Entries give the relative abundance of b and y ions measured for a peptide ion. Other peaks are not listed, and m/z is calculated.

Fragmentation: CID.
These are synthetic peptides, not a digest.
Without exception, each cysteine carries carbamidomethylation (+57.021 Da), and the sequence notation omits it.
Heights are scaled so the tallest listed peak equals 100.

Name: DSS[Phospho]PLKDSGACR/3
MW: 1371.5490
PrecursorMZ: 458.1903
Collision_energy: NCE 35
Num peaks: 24
175.1190 26 y1
203.0663 31 b2
232.1077 6 y4^2+
275.6237 10 y5^2+
333.1372 14 y6^2+
335.1496 32 y2
354.6518 7 b6^2+
370.0646 18 b3
397.1847 29 y7^2+
406.1867 49 y3
412.1653 19 b7^2+
463.2082 19 y4
484.1920 6 b9^2+
502.2531 100 y9^2+
519.7106 5 b10^2+
550.2402 18 y5
580.2014 17 b5
585.7523 60 y10^2+
599.7260 6 b11^2+
629.2683 5 y11^2+
665.2672 13 y6
708.2964 8 b6
823.3234 6 b7
910.3553 4 b8

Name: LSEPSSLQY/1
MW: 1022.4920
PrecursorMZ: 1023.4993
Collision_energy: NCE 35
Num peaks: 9
310.1397 1 y2
423.2238 1 y3
510.2558 2 y4
514.2507 3 b5
601.2828 5 b6
694.3406 100 y6
714.3668 32 b7
823.3832 13 y7
842.4254 51 b8

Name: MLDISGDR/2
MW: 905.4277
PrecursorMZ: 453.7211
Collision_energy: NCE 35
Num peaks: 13
175.1190 1 y1
217.6033 39 y4^2+
245.1318 25 b2
347.1674 14 y3
360.1588 22 b3
388.2009 2 y7^2+
434.1994 37 y4
473.2428 9 b4
547.2834 16 y5
560.2748 8 b5
662.3104 100 y6
732.3232 1 b7
775.3945 13 y7

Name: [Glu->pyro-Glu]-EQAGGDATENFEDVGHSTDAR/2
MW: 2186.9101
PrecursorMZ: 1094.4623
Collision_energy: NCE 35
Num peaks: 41
361.1830 3 y3
368.1565 5 b4
425.1779 5 b5
462.2307 6 y4
540.2049 18 b6
549.2627 25 y5
611.2420 17 b7
617.2784 1 y11^2+
674.2998 3 y12^2+
686.3217 19 y6
712.2897 11 b8
738.8211 2 y13^2+
743.3431 93 y7
789.3450 9 y14^2+
824.8635 42 y15^2+
841.3323 4 b9
842.4115 100 y8
863.8506 3 b17^2+
882.3770 7 y16^2+
910.8877 3 y17^2+
939.3984 19 y18^2+
955.3752 4 b10
957.4385 37 y9
971.8879 1 b19^2+
974.9170 5 y19^2+
1007.4065 1 b20^2+
1038.9463 2 y20^2+
1086.4811 16 y10
1102.4436 17 b11
1231.4862 2 b12
1233.5494 22 y11
1346.5132 3 b13
1347.5924 27 y12
1445.5815 2 b14
1476.6350 12 y13
1577.6826 12 y14
1639.6619 14 b16
1648.7197 3 y15
1726.6940 5 b17
1827.7416 2 b18
1942.7686 28 b19

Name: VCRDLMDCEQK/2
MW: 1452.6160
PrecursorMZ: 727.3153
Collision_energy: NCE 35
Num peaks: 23
260.1064 1 b2
275.1714 6 y2
404.2140 1 y3
405.6597 1 y6^2+
416.2075 3 b3
525.7119 1 b8^2+
531.2344 19 b4
564.2446 65 y4
590.2332 4 b9^2+
597.7657 5 y9^2+
644.3185 11 b5
654.2625 4 b10^2+
677.7811 5 y10^2+
679.2715 20 y5
775.3589 25 b6
810.3121 7 y6
890.3859 100 b7
923.3961 17 y7
1038.4231 6 y8
1050.4165 10 b8
1179.4591 46 b9
1194.5242 2 y9
1307.5177 24 b10

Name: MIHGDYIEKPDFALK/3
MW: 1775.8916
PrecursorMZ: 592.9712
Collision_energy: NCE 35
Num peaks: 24
245.1318 3 b2
260.1969 2 y2
345.6947 3 y6^2+
382.1907 11 b3
409.7422 3 y7^2+
474.2635 3 y8^2+
478.3024 12 y4
480.2182 3 b8^2+
544.2657 3 b9^2+
554.2391 6 b5
612.3372 8 y10^2+
650.3055 12 b11^2+
669.8506 2 y11^2+
690.3821 25 y6
698.3614 50 y12^2+
717.3025 8 b6
759.3583 6 b13^2+
766.8908 100 y13^2+
815.9003 5 b14^2+
818.4771 5 y7
823.4329 11 y14^2+
830.3865 6 b7
947.5197 3 y8
959.4291 12 b8

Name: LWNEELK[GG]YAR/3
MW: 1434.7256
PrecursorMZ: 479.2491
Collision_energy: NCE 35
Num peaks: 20
175.1190 10 y1
246.1561 14 y2
300.1707 32 b2
326.1823 30 y4^2+
382.7243 31 y5^2+
409.2194 68 y3
414.2136 6 b3
447.2456 5 y6^2+
511.7669 17 y7^2+
514.2640 4 b7^2+
543.2562 5 b4
568.7884 100 y8^2+
595.7957 3 b8^2+
631.3142 1 b9^2+
651.3573 21 y4
661.8280 59 y9^2+
672.2988 13 b5
764.4413 6 y5
785.3828 9 b6
893.4839 6 y6

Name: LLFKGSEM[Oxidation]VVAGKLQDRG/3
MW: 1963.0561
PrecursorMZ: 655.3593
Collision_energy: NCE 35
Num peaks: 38
227.1754 16 b2
232.1404 7 y2
347.1674 2 y3
358.7061 7 y6^2+
374.2438 7 b3
387.2169 9 y7^2+
422.7354 7 y8^2+
461.7388 12 b8^2+
472.2696 16 y9^2+
475.2259 16 y4
502.3388 5 b4
511.2730 12 b9^2+
521.8038 9 y10^2+
559.3602 12 b5
560.8072 12 b10^2+
588.3100 42 y5
595.3215 9 y11^2+
596.3257 26 b11^2+
624.8365 21 b12^2+
646.3923 74 b6
703.3588 14 y13^2+
716.4050 7 y6
731.8696 100 y14^2+
745.4260 7 b14^2+
773.4265 19 y7
775.4349 12 b7
795.9171 47 y15^2+
809.4553 5 b15^2+
844.4636 37 y8
866.9688 21 b16^2+
869.4512 67 y16^2+
922.4703 7 b8
925.9933 5 y17^2+
943.5320 7 y9
1021.5387 14 b9
1120.6071 5 b10
1191.6442 5 b11
1248.6656 2 b12

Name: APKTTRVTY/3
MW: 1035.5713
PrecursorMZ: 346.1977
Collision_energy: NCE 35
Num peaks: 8
169.0972 1 b2
182.0812 21 y1
283.1288 4 y2
328.1979 6 b6^2+
377.7321 8 b7^2+
428.2560 100 b8^2+
434.7480 6 y7^2+
483.2744 54 y8^2+

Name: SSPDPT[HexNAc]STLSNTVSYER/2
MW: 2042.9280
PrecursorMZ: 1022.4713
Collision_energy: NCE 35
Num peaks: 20
304.1616 6 y2
387.1510 5 b4
467.2249 16 y3
554.2569 100 y4
585.2935 11 y10^2+
653.3253 13 y5
754.3730 23 y6
829.3994 68 y13^2+
868.4159 39 y7
886.9129 31 y14^2+
955.4479 69 y8
976.4106 5 b8
978.9553 8 y16^2+
1068.5320 27 y9
1169.5797 27 y10
1256.6117 34 y11
1290.5696 2 b11
1391.6173 2 b12
1490.6857 3 b13
1657.7915 5 y13